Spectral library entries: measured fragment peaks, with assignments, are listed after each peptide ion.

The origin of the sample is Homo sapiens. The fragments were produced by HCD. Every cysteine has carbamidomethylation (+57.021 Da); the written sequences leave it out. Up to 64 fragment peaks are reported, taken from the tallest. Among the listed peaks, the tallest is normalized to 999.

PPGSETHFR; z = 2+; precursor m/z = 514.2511
```
110.07; 55 (immonium H),
121.25; 29,
126.05; 47,
149.38; 47,
175.12; 91 (y1),
228.53; 41,
247.61; 56,
249.37; 47,
304.15; 59,
321.98; 47,
322.19; 61 (y2),
326.84; 44,
348.12; 46,
374.76; 62,
376.91; 53,
410.18; 96,
456.72; 113 (y8-H2O 2+),
459.25; 86 (y3),
465.72; 999 (y8 2+),
466.72; 60,
509.25; 243,
560.29; 308 (y4),
776.37; 80 (y6),
777.37; 81,
833.39; 525 (y7),
930.44; 807 (y8)
```
Match probability: 99%

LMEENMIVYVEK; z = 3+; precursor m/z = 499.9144
```
129.10; 105 (y1-H2O),
130.09; 46 (y1-NH3),
136.08; 171 (immonium Y),
147.11; 135 (y1),
169.13; 164,
185.16; 50 (int IV-CO),
201.12; 29 (int VE-CO),
213.16; 48 (int IV),
217.14; 187 (a2),
223.11; 50,
229.12; 73 (int VE),
233.09; 25 (int ME-CO),
235.14; 273 (int VY-CO),
240.13; 77,
241.08; 60 (int EE-H2O),
244.09; 44 (int EN),
245.13; 107 (b2),
246.09; 42 (int NM),
258.14; 320 (y2-H2O),
259.09; 50 (int EE),
261.09; 81 (int ME),
263.14; 351 (int VY),
276.15; 331 (y2),
297.13; 45,
355.12; 150 (int EEN-H2O),
359.17; 60 (int NMI),
362.21; 112 (int VYV),
373.13; 135 (int EEN),
374.17; 71 (b3),
375.14; 52 (int ENM),
375.22; 348 (y3),
390.13; 56 (int MEE),
392.18; 56 (int YVE),
410.16; 29,
443.20; 35,
470.21; 30,
471.19; 55,
486.16; 49,
486.23; 28,
487.15; 26,
488.22; 34 (int ENMI),
491.25; 49 (int VYVE),
503.21; 58 (b4),
504.17; 88 (int MEEN),
538.29; 534 (y4),
554.22; 37,
572.24; 59,
582.22; 39,
589.27; 44 (a5),
599.25; 36 (b5-H2O),
600.23; 100 (b5-NH3),
602.23; 33,
617.26; 251 (b5),
619.26; 38,
635.21; 51,
637.35; 999 (y5),
643.28; 71,
655.27; 73,
672.30; 64,
703.28; 47,
731.27; 78 (b6-NH3),
748.30; 193 (b6),
749.42; 30,
750.44; 236 (y6)
```
Match probability: 99%

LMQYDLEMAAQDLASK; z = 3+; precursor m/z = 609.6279
```
129.10; 32 (y1-H2O),
133.50; 25,
136.08; 27 (immonium Y),
146.51; 24,
147.11; 33 (y1),
169.13; 32,
185.17; 33,
205.58; 32,
217.14; 50 (a2),
225.04; 40,
232.06; 34,
234.14; 47 (y2),
239.10; 267,
240.10; 50,
241.09; 38,
258.70; 37,
273.77; 39,
294.95; 67,
299.06; 149,
328.66; 43,
355.07; 999,
366.70; 61 (y7 2+),
382.17; 82,
385.25; 46,
448.21; 50,
453.21; 67,
455.63; 41,
467.74; 96 (y9 2+),
484.33; 51,
533.30; 156 (y5),
552.28; 71,
555.36; 66,
611.31; 243,
651.27; 59 (b5),
661.36; 243 (y6),
668.45; 154,
693.84; 88,
694.35; 89,
708.35; 85,
732.39; 505 (y7),
767.51; 49,
793.39; 49,
803.42; 390 (y8),
893.41; 329 (b7),
934.47; 168 (y9),
935.46; 75,
1024.45; 155 (b8),
1527.54; 65
```
Match probability: 99%